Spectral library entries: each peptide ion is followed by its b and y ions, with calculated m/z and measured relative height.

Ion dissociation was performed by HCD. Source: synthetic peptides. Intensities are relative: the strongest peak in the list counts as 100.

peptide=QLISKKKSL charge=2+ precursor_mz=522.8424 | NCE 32
[
803.535  98 <y7+>
690.451  100 <y6+>
603.419  19 <y5+>
475.324  29 <y4+>
458.813  9 <y8++>
457.295  32 <b8++>
413.779  8 <b7++>
402.271  17 <y7++>
355.234  14 <b3+>
347.229  28 <y3+>
345.729  19 <y6++>
242.150  48 <b2+>
219.134  43 <y2+>
132.102  11 <y1+>
]

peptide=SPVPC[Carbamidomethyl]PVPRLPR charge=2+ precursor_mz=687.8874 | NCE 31
[
1091.614  39 <y9+>
834.531  10 <y7+>
644.371  11 <y11++>
638.410  4 <y5+>
595.845  14 <y10++>
546.311  100 <y9++>
385.256  3 <y3+>
381.213  10 <b4+>
284.160  20 <b3+>
272.172  6 <y2+>
185.092  24 <b2+>
175.119  19 <y1+>
]

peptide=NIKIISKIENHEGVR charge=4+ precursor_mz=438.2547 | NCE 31
[
1168.607  3 <y10+>
1081.575  1 <y9+>
953.480  14 <y8+>
840.396  25 <y7+>
797.524  2 <b7+>
761.939  6 <y13++>
711.353  18 <y6+>
697.891  36 <y12++>
669.429  3 <b6+>
645.880  3 <b11++>
641.349  57 <y11++>
597.310  19 <y5+>
584.807  76 <y10++>
582.397  8 <b5+>
577.351  3 <b10++>
545.990  14 <y14+++>
541.291  34 <y9++>
525.967  5 <b14+++>
508.295  100 <y13+++>
477.244  78 <y8++>
473.937  4 <b12+++>
469.313  37 <b4+>
465.597  21 <y12+++>
460.251  77 <y4+>
455.808  1 <b8++>
430.922  4 <b11+++>
427.902  13 <y11+++>
420.702  31 <y7++>
390.207  14 <y10+++>
361.196  7 <y9+++>
356.229  9 <b3+>
356.180  29 <y6++>
331.209  96 <y3+>
318.498  4 <y8+++>
299.159  30 <y5++>
274.187  5 <y2+>
228.134  22 <b2+>
175.119  36 <y1+>
]

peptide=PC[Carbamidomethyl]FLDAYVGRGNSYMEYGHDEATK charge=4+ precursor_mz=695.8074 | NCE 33
[
1188.532  13 <y21++>
1180.494  14 <y10+>
1131.990  26 <y20++>
1074.476  20 <y19++>
1049.453  21 <y9+>
1038.958  20 <y18++>
957.426  13 <y17++>
930.906  8 <b16++>
920.411  44 <y8+>
907.892  18 <y16++>
867.371  13 <b7+>
866.385  8 <b15++>
841.713  8 <y22+++>
800.864  8 <b14++>
792.690  10 <y21+++>
757.348  53 <y7+>
754.996  7 <y20+++>
719.333  31 <b13++>
704.307  5 <b6+>
700.326  18 <y6+>
692.974  9 <y18+++>
675.817  7 <b12++>
633.270  18 <b5+>
563.267  31 <y5+>
518.243  13 <b4+>
460.709  30 <y8++>
448.240  17 <y4+>
405.159  37 <b3+>
379.177  19 <y7++>
350.667  27 <y6++>
319.198  16 <y3+>
258.091  100 <b2+>
248.160  16 <y2+>
147.113  52 <y1+>
]